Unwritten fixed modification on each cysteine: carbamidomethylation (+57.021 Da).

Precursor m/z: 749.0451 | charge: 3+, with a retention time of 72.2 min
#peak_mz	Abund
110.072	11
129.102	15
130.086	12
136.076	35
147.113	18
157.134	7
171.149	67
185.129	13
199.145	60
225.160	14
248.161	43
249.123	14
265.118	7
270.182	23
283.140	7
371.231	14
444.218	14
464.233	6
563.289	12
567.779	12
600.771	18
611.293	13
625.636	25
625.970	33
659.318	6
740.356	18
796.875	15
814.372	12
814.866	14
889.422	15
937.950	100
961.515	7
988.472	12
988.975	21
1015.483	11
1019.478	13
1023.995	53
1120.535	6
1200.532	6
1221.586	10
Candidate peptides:
1. VVATPGQGPDRPQEVSYTDTK 0.90
Mods: none; Calculated mass: 2244.1022 Da; Mass error: +5.0 ppm; Bond coverage: 8 of 20; Taxon: Homo sapiens; Measured neutral mass: 2244.113 Da
Ions assigned:
129.102  y1-18
130.086  y1-17
136.076  Imm-Y
147.113  y1
171.149  a2
199.145  b2
248.161  y2
265.118  int(YT)
270.182  b3
283.140  int(PGQ)
371.231  b4
464.233  y4
659.318  y18^3
796.875  y14^2
889.422  y16^2
937.950  y17^2
988.472  y18^2
988.975  y18^2 13C
1015.483  y19-17^2
1023.995  y19^2

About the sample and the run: Taxonomy: Homo sapiens. The technique used to fragment the peptides was HCD.